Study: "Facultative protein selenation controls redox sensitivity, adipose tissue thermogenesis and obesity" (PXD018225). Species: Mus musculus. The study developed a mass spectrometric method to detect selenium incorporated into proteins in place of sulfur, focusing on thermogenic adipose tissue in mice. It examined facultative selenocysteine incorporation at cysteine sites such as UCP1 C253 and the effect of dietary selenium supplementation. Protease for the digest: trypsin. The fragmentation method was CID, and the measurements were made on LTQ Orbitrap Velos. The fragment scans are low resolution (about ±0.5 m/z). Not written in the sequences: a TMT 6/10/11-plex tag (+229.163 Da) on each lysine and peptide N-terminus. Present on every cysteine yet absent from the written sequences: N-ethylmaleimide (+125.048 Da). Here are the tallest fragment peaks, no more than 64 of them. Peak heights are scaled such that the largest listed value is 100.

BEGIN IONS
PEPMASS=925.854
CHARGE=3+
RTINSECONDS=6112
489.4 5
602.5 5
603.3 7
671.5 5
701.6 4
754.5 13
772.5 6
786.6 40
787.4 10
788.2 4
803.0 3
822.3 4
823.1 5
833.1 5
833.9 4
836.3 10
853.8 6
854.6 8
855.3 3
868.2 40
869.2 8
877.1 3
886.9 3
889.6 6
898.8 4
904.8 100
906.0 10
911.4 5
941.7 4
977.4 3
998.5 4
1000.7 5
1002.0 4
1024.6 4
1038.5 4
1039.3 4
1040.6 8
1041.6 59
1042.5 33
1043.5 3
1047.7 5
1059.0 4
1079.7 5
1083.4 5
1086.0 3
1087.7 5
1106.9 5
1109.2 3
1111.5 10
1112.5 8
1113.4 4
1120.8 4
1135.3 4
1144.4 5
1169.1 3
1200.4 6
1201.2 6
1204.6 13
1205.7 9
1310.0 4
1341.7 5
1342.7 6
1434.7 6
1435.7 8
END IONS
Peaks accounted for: y2+ at 489.4; y4+ at 701.6; y7+ at 1041.6; y8+ at 1204.6; y9+ at 1341.7; y9++ at 671.5; y12++ at 833.1; y13++ at 889.6; b6+ at 998.5; b7+ at 1111.5; b10+ at 1434.7; b11++ at 786.6; b12++ at 868.2; b16++ at 1087.7; y7+ M+1 at 1042.5; b7+ M+1 at 1112.5; y8+ M+1 at 1205.7
Proposed peptide: FTQNM(ox)MLPIIHYPNEVIIK
Conf.: toss-up, 50%
Other candidates: FTQNMM(ox)LPIIHYPNEVIIK [toss-up, 50%]
Positional isomers that this scan does not fully resolve.
Protein match: NAD(P)H oxidoreductase RTN4IP1, mitochondrial (Rtn4ip1, Q924D0) | Position in protein: 59-77 | Neutral mass: 2774.540 Da